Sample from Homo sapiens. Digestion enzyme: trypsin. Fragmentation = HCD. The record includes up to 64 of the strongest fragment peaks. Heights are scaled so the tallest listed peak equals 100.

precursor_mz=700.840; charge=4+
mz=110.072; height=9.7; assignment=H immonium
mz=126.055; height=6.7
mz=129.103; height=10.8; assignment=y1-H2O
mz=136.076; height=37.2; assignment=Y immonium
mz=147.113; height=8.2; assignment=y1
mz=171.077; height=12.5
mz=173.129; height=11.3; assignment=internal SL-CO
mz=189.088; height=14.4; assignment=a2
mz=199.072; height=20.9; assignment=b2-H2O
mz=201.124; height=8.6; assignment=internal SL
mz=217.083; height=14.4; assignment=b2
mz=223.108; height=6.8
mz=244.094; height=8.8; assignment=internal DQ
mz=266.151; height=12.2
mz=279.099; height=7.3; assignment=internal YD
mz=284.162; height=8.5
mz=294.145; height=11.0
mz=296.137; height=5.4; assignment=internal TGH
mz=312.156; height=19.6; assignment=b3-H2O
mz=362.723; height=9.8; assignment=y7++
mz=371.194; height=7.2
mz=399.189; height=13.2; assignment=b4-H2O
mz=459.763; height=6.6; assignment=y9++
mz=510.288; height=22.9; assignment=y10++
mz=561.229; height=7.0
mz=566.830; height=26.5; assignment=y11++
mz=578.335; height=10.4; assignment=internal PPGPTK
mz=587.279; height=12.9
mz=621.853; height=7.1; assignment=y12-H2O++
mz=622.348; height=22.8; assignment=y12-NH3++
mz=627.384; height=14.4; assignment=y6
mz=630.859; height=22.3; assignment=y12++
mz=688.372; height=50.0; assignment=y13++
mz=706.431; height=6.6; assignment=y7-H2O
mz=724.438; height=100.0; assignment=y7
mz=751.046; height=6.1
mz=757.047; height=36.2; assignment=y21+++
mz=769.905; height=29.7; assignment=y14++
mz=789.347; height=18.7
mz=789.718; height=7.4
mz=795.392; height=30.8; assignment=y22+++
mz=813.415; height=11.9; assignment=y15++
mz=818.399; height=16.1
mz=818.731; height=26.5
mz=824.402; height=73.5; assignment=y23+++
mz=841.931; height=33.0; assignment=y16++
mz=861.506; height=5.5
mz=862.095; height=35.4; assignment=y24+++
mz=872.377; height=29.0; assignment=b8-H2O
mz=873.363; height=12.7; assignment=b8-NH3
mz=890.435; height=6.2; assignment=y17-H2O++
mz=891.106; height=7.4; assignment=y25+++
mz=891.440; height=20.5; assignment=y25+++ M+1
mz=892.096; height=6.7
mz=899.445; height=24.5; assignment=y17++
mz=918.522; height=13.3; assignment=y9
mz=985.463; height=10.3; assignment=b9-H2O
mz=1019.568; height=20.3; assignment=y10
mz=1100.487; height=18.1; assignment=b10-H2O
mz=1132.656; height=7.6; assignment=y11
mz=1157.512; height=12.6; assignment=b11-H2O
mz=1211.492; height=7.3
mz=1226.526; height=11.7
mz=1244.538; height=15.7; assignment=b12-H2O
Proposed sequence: ESLSDSRDLDGSYDQLTGHPPGPTKK
Match probability: 0.99
Mods: none | Cleavages seen: 17 of 25 | Source protein: A-type potassium channel modulatory protein KCNIP2 (KCNIP2, Q9NS61) | Location: 8-33 | Taxon: Homo sapiens